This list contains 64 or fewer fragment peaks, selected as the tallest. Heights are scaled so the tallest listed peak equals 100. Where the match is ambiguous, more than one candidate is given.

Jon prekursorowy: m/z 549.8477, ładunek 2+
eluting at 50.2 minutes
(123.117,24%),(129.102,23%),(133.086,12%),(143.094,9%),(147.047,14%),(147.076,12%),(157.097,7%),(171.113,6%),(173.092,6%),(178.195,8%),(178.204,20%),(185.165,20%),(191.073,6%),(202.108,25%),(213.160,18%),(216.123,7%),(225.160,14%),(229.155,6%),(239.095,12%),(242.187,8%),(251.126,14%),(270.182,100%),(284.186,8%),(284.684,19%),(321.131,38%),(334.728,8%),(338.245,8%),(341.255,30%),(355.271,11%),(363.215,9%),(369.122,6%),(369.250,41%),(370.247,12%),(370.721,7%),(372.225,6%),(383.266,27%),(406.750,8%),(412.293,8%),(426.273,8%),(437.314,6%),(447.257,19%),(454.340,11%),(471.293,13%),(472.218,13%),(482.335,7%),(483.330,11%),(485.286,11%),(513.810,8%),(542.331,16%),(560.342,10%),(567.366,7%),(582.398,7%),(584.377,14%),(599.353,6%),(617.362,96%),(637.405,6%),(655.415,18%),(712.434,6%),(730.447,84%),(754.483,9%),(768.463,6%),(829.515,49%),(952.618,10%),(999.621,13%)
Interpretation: VGIVLGLKATAG (99%)
Molecular formula: C50H91N13O14
Mass error: +0.0 ppm
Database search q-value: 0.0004
Neutral mass: 1097.681 Da
Residues whose order the peaks leave open: K8-T10, A11-G12
Assignments:
* 147.076 = y2 +AG
* 447.257 = y5 +KAT
* 560.342 = y6 +L
* 617.362 = y7 +G
* 730.447 = y8 +L
* 829.515 = y9 +V
* 999.621 = y11 +GI
* 157.097 = b2 +VG
* 270.182 = b3 +I
* 369.250 = b4 +V
* 482.335 = b5 +L
* 952.618 = b10
* 542.331 = y6-H2O
* 599.353 = y7-H2O
* 712.434 = y8-H2O
* 406.750 = y9-NH3^2
* 129.102 = a2
* 242.187 = a3
* 341.255 = a4
* 454.340 = a5
* 171.113 = int GI
* 173.092 = int AT
* 185.165 = int IV-CO
* 213.160 = int IV
* 370.247 = int GLKA
* 372.225 = int KATA
* 383.266 = int GIVL
* 412.293 = int LGLK

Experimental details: The sample analysed here came from Physcomitrium patens. Conditions of this sample: material: gametophore; extract: endogenous peptides. The peptides were not produced by a protease digestion step. The spectra come from Q Exactive HF, and fragmentation was by HCD.